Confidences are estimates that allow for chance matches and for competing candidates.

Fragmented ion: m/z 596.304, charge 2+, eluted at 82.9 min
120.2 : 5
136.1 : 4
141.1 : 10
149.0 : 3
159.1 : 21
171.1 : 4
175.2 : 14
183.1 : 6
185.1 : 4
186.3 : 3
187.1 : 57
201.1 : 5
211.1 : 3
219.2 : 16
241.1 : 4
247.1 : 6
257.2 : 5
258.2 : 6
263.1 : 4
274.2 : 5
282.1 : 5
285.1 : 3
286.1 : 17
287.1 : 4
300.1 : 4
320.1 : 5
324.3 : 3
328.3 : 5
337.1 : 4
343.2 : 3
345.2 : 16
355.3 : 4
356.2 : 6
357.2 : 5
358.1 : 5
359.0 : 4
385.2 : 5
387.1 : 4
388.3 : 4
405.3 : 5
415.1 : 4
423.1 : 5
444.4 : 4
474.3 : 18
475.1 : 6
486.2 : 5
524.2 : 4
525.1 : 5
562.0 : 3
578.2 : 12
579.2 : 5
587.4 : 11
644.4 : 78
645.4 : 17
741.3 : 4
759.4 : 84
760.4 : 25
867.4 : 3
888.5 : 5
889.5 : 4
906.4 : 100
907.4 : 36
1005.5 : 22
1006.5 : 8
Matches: {"GEVFDGIEAVR": "confident"}
Elemental formula: C52H82N14O18
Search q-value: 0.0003
Stretches of unproven order: G1-E2
Fragment annotation: 906.4 (y8), 759.4 (y7), 644.4 (y6), 187.1 (b2), 907.4 (y8 13C), 760.4 (y7 13C), 1005.5 (y9), 159.1 (a2), 474.3 (y4), 286.1 (b3), 645.4 (y6 13C), 345.2 (y3), 175.2 (y1), 587.4 (y5), 1006.5 (y9 13C), 475.1 (y4 13C), 258.2 (a3), 120.2 (imm. F), 274.2 (y2), 328.3 (y3-NH3), 257.2 (y2-NH3), 888.5 (y8-H2O)

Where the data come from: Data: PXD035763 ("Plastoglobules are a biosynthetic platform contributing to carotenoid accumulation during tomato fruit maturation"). Material from Solanum lycopersicum was analysed. Sample details: strain: Micro-Tom; material: fruit plastoglobules. Cleavage enzyme: trypsin. Analysis was carried out on Orbitrap Exploris 480. Fragment tolerance: 0.5 m/z.